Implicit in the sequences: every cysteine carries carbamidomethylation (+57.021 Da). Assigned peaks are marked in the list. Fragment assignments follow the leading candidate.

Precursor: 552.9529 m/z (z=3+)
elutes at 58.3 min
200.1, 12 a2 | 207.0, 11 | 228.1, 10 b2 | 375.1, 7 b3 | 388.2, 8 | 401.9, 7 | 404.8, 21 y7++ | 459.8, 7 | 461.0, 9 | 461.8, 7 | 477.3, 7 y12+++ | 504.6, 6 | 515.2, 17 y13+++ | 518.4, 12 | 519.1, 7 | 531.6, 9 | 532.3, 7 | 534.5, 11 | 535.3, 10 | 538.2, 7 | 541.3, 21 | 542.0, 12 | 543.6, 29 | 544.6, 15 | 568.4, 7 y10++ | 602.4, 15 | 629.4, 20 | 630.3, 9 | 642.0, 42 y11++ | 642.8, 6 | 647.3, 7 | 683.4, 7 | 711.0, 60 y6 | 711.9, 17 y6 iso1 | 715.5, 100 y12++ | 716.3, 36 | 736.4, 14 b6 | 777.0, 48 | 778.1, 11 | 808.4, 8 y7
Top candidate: NLM(ox)FVDIPIADHQK, probability 0.99
Monoisotopic mass: 1655.8341 Da
Mass error: +1.7 ppm
Share of listed intensity explained: 48%
Cleavages seen: 7 of 13
Protein: Mannan-binding lectin serine protease 2 (Masp2, Q91WP0)
Neutral mass: 1655.837 Da

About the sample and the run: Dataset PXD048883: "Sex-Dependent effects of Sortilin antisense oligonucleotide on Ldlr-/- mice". Organism of origin: Mus musculus. Sample conditions: material: aortic arch; genotype: Ldlr knockout; medium: high-fat diet; time: 15 weeks of treatment; treatment: control antisense oligonucleotide (ASO-CT). The digesting enzyme was trypsin. Instrument used: Orbitrap Fusion Lumos. Fragmentation used: CID. The fragment scans are low resolution (about ±0.5 m/z).